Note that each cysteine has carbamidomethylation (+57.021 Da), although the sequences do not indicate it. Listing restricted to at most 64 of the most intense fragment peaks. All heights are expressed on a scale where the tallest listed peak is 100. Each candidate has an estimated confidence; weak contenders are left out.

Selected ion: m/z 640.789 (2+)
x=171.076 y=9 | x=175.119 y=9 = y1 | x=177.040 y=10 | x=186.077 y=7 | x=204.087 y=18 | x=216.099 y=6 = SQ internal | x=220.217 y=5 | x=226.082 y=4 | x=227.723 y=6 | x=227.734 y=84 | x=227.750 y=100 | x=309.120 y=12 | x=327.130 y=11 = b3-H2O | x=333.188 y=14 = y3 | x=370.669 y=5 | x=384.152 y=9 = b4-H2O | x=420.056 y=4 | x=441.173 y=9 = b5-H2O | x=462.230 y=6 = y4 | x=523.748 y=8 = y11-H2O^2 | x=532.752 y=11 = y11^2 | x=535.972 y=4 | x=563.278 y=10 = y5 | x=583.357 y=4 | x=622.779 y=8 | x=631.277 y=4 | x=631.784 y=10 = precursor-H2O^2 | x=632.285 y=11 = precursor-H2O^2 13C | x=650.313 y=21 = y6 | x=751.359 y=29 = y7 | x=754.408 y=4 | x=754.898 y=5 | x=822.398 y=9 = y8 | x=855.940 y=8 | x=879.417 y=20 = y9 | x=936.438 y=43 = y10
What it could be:
1) ESQGGATSTEGTR 0.99
Theoretical neutral mass: 1279.5640 Da
Intensity explained: 44%
Bonds covered: 10 of 12
Residues whose order the peaks leave open: E1-S2, G11-T12

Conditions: Proteolytic enzyme: trypsin. The peptide ions were fragmented by HCD.